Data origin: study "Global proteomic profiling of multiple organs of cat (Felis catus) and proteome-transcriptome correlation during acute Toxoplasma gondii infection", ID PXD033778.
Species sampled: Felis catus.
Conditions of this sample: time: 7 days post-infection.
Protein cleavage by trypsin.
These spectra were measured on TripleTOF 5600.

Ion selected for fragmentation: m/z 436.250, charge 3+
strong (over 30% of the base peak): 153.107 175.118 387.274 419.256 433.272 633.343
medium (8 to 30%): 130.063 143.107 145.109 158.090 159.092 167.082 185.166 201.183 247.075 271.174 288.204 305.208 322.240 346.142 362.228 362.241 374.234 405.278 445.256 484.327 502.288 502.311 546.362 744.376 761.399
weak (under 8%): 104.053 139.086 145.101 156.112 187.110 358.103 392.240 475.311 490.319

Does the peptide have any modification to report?
Yes, it bears an iTRAQ 8-plex tag on the N-terminus.

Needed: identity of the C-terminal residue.
R = arginine.

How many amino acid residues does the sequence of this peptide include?
It contains 8 residues.

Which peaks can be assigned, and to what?
imm. M 104.053, y1-NH3 158.090, y1 175.118, int MD 247.075, y2-NH3 271.174, y2 288.204, int MDV 346.142, y3 387.274, a1 405.278, b1 433.272, b2 546.362, y5 633.343, y6-NH3 744.376, y6 761.399

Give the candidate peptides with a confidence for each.
* (itraq8)-QLQMDVIR, 0.99

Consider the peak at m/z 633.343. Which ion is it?
m/z 633.343 is assigned as y5, that is, the last 5 residues (MDVIR), charge 1+.